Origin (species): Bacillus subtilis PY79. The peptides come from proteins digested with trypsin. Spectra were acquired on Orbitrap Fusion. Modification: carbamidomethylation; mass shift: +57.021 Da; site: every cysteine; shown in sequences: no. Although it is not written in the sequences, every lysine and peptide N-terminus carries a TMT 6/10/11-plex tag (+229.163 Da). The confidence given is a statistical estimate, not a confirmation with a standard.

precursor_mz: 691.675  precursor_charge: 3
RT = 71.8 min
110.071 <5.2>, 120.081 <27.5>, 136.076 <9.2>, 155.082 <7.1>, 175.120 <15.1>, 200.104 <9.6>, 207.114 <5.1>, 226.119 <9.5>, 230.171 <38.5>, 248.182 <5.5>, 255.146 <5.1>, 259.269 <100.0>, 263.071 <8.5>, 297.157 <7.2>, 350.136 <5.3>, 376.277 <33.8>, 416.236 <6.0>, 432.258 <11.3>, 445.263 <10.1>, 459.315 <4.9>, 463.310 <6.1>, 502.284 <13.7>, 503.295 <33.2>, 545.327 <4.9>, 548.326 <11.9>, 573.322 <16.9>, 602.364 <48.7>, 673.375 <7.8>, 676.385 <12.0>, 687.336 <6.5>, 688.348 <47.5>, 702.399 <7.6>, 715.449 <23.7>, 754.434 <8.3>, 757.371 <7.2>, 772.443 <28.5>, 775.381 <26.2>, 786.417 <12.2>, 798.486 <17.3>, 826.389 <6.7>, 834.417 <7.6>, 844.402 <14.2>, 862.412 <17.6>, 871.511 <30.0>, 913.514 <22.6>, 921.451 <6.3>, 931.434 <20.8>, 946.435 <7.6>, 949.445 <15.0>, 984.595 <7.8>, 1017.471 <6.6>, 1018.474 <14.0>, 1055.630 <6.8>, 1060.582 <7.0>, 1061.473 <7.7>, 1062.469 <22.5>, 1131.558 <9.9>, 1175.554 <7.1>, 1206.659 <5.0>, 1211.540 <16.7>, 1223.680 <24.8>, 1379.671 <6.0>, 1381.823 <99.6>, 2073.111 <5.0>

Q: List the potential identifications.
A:
#1 SQGADSSSFDM(+15.99)IVASGLR (99%)

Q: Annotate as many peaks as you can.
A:
| m/z | ion |
|---|---|
| 602.364 | y_6 |
| 688.348 | b_5 |
| 230.171 | intact tag |
| 503.295 | y_5 |
| 120.081 | imm. F |
| 775.381 | b_6 |
| 715.449 | y_7 |
| 913.514 | y_9-CH4SO |
| 931.434 | b_8-H2O |
| 862.412 | b_7 |
| 798.486 | y_8-CH4SO |
| 573.322 | b_4 |
| 1211.540 | b_10 |
| 175.120 | y_1 |
| 949.445 | b_8 |
| 844.402 | b_7-H2O |
| 502.284 | b_3 |
| 432.258 | y_4 |
| 445.263 | b_2 |
| 834.417 | a_7 |
| 757.371 | b_6-H2O |
| 1060.582 | y_10-CH4SO |
| 921.451 | a_8 |
| 350.136 | SFD internal |
| 545.327 | a_4 |

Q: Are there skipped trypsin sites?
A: Zero missed sites.

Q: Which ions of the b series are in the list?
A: b2, b3, b4, b5, b6, b7, b8 and b10.

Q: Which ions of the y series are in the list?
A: y1, y4, y5, y6 and y7.

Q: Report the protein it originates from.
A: Uncharacterized peptidase YqhT (yqhT, P54518), residues 173 to 190.